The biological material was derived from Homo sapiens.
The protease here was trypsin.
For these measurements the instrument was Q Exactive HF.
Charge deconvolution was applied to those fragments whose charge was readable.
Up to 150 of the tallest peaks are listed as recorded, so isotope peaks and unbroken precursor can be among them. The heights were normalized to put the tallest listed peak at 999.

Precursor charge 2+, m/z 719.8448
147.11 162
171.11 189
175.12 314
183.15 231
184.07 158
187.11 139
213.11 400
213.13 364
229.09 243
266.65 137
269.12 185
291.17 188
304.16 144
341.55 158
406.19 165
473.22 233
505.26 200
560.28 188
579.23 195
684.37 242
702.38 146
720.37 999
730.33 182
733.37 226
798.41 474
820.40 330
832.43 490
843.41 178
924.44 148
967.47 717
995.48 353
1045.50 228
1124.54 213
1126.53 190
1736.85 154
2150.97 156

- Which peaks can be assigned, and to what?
  y1: 147.11
b2: 229.09
y3: 291.17
y4: 406.19
y5: 505.26
y7: 733.37
y8: 820.40
y9: 967.47

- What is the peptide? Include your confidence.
  1) NNGSVFSVEVDGSK: 0.99

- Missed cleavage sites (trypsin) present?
  The peptide contains none.

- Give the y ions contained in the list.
  y1, y3, y4, y5, y7, y8 and y9.

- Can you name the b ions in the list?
  b2.

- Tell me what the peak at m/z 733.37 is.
  That's y7 at m/z 733.37, in other words the last 7 residues (VEVDGSK), charge 1+.